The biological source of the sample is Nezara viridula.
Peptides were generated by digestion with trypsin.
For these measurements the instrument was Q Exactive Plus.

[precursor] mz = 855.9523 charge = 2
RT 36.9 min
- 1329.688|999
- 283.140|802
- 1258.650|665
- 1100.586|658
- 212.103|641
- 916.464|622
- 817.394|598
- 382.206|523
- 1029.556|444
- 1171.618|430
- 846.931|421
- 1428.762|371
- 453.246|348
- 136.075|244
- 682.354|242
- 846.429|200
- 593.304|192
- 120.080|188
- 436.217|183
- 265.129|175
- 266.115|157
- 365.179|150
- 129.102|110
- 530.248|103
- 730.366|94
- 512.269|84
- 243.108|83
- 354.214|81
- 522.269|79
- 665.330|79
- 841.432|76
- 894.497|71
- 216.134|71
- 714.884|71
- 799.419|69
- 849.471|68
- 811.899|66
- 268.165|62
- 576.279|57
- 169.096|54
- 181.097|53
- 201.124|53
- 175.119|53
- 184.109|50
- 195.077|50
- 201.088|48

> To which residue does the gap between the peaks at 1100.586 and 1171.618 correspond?
It works out to 71.032, which fits alanine (A) (residue mass 71.037).

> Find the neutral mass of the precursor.
Neutral mass: 1709.890 Da; formula: (m/z − 1.00728) × 2.

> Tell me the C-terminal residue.
R, that is, arginine.

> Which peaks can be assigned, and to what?
175.12 y1 +R; 530.25 y4 +HMS; 730.37 y6 +SL; 817.39 y7 +S; 916.46 y8 +V; 1029.56 y9 +L; 1100.59 y10 +A; 1171.62 y11 +A; 1258.65 y12 +S; 1329.69 y13 +A; 1428.76 y14 +V; 714.88 y14²⁺; 212.10 b2 +NP; 283.14 b3 +A; 382.21 b4 +V; 453.25 b5 +A; 682.35 b8 +SAA; 894.50 b10 +LV; 195.08 b2-NH3; 265.13 b3-H2O; 266.12 b3-NH3; 365.18 b4-NH3; 436.22 b5-NH3; 522.27 b6-H2O; 593.30 b7-H2O; 665.33 b8-NH3; 184.11 a2; 354.21 a4; 169.10 int(PA); 201.12 int(SL); 268.17 int(PAV)

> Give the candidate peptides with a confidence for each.
NPAVASAALVSSLHMSR
Conf.: firm